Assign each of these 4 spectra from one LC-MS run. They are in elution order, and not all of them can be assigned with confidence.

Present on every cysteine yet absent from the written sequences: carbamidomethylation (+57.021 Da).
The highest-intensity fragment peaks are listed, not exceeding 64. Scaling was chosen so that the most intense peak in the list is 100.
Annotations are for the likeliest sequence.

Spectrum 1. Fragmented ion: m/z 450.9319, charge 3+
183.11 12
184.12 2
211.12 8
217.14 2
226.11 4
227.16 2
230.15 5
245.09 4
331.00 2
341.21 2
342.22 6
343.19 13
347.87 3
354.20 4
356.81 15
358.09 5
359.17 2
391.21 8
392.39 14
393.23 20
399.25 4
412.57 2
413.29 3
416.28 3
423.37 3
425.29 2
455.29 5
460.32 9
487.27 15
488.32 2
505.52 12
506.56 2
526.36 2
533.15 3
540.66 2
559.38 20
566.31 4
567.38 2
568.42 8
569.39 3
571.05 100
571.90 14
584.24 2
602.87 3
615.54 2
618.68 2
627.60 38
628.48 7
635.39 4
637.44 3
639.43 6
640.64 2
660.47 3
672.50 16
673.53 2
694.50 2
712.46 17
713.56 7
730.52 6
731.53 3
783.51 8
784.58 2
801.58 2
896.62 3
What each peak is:
* 487.27 = y4+
* 712.46 = y6+ +PK
* 356.81 = y6++
* 783.51 = y7+ +A
* 392.39 = y7++
* 896.62 = y8+ +I
* 505.52 = y9++ +L
* 571.05 = y10++ +M
* 627.60 = y11++ +L
* 211.12 = b2+ +PL
* 342.22 = b3+ +M
* 455.29 = b4+ +L
* 568.42 = b5+ +I
* 639.43 = b6+ +A
* 602.87 = b11++
* 183.11 = a2+
* 488.32 = y4+ iso1
* 569.39 = b5+ iso1
* 713.56 = y6+ iso1
* 784.58 = y7+ iso1
Proposed sequence: PLMLIAPKPQDK
Confidence: confident
Calculated mass: 1349.7741 Da
Error: -0.2 ppm
Matched intensity: 57%
Protein match: Activity-dependent neuroprotector homeobox protein (ADNP, Q9H2P0)
Measured neutral mass: 1349.774 Da
Residues whose order the peaks leave open: P7-K8, P9-D11

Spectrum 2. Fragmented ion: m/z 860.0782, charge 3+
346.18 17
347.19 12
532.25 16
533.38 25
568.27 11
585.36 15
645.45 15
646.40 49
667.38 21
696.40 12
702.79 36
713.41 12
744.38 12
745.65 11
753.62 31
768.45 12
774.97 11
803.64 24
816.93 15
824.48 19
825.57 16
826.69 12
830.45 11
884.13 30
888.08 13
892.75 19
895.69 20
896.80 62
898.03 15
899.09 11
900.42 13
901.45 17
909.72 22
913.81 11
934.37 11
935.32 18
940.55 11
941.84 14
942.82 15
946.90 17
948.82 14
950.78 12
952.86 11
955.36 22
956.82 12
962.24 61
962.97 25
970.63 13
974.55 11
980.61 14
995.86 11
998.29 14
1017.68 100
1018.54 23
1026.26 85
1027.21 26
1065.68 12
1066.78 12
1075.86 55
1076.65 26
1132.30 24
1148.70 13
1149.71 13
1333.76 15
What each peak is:
* 896.80 = y17++
* 962.24 = y18++ +M
* 1026.26 = y19++ +Q
* 1075.86 = y20++ +V
* 1017.68 = y19-H2O++
* 768.45 = b7-H2O+
* 955.36 = b9-NH3+
Proposed sequence: ENALVQMADGNQAQLAMSHLN[Deamidated]GHK
Confidence: possible
Other contenders: ENALVQMADGN[Deamidated]QAQLAMSHLNGHK - unlikely; ENALVQMADGNQAQ[Deamidated]LAMSHLNGHK - unlikely; ENALVQMADGNQ[Deamidated]AQLAMSHLNGHK - unlikely
These differ only in where the modification sits.
Measured neutral mass: 2577.213 Da

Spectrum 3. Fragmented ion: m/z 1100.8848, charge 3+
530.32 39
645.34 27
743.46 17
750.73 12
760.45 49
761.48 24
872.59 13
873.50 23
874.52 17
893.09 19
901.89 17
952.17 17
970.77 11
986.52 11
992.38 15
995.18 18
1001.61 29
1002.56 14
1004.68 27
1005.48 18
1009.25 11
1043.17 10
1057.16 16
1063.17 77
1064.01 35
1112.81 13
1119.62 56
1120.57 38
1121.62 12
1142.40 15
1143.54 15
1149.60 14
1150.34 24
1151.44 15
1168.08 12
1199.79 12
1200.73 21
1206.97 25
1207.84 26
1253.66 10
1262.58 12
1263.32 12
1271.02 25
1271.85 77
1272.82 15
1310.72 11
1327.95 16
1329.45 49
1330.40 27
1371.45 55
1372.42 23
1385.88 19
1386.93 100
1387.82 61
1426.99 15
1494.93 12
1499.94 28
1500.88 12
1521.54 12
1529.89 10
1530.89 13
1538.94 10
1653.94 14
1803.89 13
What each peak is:
* 530.32 = y5+
* 645.34 = y6+ +D
* 873.50 = y8+ +LN[Deamidated]
* 1001.61 = y9+ +K
* 1200.73 = y11+ +AQ
* 1499.94 = y14+ +LGE
* 1149.60 = y22++
* 1327.95 = y25++ +LKD
* 1371.45 = y26++ +S
* 995.18 = y28+++ +IQ
* 1063.17 = y30+++ +GF
* 901.89 = b17++
* 743.46 = b7-NH3+ or y7-NH3+
* 760.45 = y7+ or b7+
* 986.52 = b19++ or b9-NH3+
* 1271.02 = y24++ or b24++
* 874.52 = y8+ iso1
* 1002.56 = y9+ iso1
* 1500.88 = y14+ iso1
Proposed sequence: NGFIQSLKDDPSQSANVLGEAQKLN[Deamidated]DSQAPK
Confidence: likely
Other contenders: NGFIQSLKDDPSQSANVLGEAQ[Deamidated]KLNDSQAPK - unlikely; NGFIQSLKDDPSQSANVLGEAQKLNDSQ[Deamidated]APK - unlikely
These differ only in where the modification sits.
Protein match: Immunoglobulin G-binding protein A (spa, P38507)
Measured neutral mass: 3299.633 Da

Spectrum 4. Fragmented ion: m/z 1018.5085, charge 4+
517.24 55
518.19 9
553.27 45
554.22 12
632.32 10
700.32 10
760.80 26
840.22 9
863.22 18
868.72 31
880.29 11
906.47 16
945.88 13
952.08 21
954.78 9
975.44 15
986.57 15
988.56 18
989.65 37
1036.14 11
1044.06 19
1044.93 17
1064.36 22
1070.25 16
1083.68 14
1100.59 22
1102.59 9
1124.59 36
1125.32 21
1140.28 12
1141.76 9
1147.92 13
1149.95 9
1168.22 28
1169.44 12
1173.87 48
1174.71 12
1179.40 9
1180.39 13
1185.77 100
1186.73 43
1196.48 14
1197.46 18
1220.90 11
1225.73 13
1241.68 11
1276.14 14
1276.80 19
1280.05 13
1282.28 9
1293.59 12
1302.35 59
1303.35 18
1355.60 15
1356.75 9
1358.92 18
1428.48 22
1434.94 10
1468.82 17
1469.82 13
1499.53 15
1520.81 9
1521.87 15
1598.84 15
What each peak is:
* 517.24 = y5+
* 632.32 = y6+ +D
* 988.56 = y9+ +LKD
* 1520.81 = y14+
* 1196.48 = y21++
* 1293.59 = y23++ +PN[Ammonia-loss]
* 1064.36 = y28+++
* 1276.14 = b21++
* 1434.94 = b24++ +GFI
* 1598.84 = b27++ +QSL
* 1185.77 = b30+++ +KDD
* 553.27 = b5-H2O+
* 700.32 = b6-H2O+
* 1355.60 = b11-H2O+
* 1468.82 = b12-H2O+
* 518.19 = y5+ iso1
* 554.22 = b5-H2O+ iso1
* 1356.75 = b11-H2O+ iso1
* 1469.82 = b12-H2O+ iso1
Proposed sequence: EQQNAFYEILHLPN[Ammonia-loss]LTEEQRNGFIQSLKDDPSVSK
Confidence: unlikely
Other contenders: EQQNAFYEILHLPNLTEEQRN[Ammonia-loss]GFIQSLKDDPSVSK - unlikely; EQQNAFYEILHLPNLTEEQ[Ammonia-loss]RNGFIQSLKDDPSVSK - unlikely; EQQNAFYEILHLPNLTEEQRNGFIQ[Ammonia-loss]SLKDDPSVSK - unlikely
These differ only in where the modification sits.
Measured neutral mass: 4070.005 Da

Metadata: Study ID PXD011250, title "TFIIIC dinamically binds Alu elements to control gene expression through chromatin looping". Material from Homo sapiens was analysed. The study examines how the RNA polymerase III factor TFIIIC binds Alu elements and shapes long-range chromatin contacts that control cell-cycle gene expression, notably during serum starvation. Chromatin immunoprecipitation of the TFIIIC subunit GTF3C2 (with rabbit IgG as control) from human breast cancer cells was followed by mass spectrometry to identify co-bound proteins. The sample: extract: chromatin immunoprecipitation, on-bead tryptic digest. The proteins had been digested by trypsin. Setup: LTQ Orbitrap Velos, CID. Fragments were measured at unit resolution, so match them within 0.5 m/z.